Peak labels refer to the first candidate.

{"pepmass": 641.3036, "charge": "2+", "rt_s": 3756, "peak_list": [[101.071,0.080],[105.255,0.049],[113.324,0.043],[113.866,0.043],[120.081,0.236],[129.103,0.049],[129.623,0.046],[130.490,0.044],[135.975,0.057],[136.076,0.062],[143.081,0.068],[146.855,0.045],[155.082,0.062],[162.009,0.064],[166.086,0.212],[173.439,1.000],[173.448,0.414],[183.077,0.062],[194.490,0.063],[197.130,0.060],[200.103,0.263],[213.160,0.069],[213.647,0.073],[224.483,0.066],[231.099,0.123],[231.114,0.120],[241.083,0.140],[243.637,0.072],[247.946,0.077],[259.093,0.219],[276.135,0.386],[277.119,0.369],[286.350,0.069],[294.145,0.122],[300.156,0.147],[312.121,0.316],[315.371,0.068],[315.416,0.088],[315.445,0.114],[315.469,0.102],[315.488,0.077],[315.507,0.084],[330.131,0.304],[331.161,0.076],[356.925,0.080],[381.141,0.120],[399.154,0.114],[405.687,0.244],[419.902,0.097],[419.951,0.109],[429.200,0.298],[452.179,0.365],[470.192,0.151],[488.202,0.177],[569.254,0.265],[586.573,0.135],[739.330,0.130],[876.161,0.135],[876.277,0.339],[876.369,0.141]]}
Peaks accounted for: 166.086 = y1 +F | 294.145 = y2 +Q | 259.093 = b2 +EE | 330.131 = b3 +A | 488.202 = b5 +SA | 276.135 = y2-H2O | 277.119 = y2-NH3 | 241.083 = b2-H2O | 312.121 = b3-H2O | 399.154 = b4-H2O | 470.192 = b5-H2O | 569.254 = b6-H2O | 231.099 = a2 | 331.161 = internal-STAA | 101.071 = immonium Q | 120.081 = immonium F
Candidates, best first:
1) EEASAVSTAAAQF, probability 0.90
PTMs: none | Calculated mass: 1280.5885 Da | Precursor mass error: +3.3 ppm | Matched intensity: 36% | Bond coverage: 5 of 12 | Species: Homo sapiens | Neutral mass: 1280.593 Da | Order not shown by the fragments: S4-A5, V6-A11

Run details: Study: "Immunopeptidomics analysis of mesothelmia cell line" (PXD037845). The sample originates from Homo sapiens. No protease step here; the peptides were measured undigested. The instrument in this experiment was Orbitrap Fusion.